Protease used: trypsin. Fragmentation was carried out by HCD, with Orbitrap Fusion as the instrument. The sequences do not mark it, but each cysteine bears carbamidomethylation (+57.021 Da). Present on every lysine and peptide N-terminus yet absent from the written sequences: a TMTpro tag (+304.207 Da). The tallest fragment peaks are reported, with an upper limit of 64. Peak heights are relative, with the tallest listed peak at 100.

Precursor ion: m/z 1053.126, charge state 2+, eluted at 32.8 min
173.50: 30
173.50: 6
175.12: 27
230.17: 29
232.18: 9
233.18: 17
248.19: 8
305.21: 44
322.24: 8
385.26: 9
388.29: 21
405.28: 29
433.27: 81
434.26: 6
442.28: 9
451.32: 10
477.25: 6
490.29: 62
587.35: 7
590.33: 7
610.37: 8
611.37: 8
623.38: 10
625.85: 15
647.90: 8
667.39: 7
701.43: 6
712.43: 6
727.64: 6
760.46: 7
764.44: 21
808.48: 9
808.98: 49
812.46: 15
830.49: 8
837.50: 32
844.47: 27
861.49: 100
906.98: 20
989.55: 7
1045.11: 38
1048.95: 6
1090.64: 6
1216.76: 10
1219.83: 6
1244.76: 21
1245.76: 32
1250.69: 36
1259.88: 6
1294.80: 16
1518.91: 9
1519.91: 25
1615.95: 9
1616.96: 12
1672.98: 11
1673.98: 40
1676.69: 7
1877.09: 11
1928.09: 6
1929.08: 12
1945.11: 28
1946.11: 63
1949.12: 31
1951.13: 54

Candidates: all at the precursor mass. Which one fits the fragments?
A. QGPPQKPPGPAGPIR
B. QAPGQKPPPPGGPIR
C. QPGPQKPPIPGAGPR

QGPPQKPPGPAGPIR (A). How many b and y ions does each candidate match? 16 for A, 5 for B and 10 for C.

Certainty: high, 99%
What each peak is: y9 (861.49), b1 (433.27), b2 (490.29), whole tag (305.21), b6 isotope (1245.76), a1 (405.28), y9-NH3 (844.47), y1 (175.12), b6 (1244.76), y8 (764.44), b5 (812.46), y13 isotope (1616.96), y14 (1672.98), a6 (1216.76), y13 (1615.95), y12 (1518.91), y13^2+ (808.48), y3 (385.26), y4 (442.28), y6 (610.37), y7 (667.39), b3 (587.35), internal PPGPAG (477.25)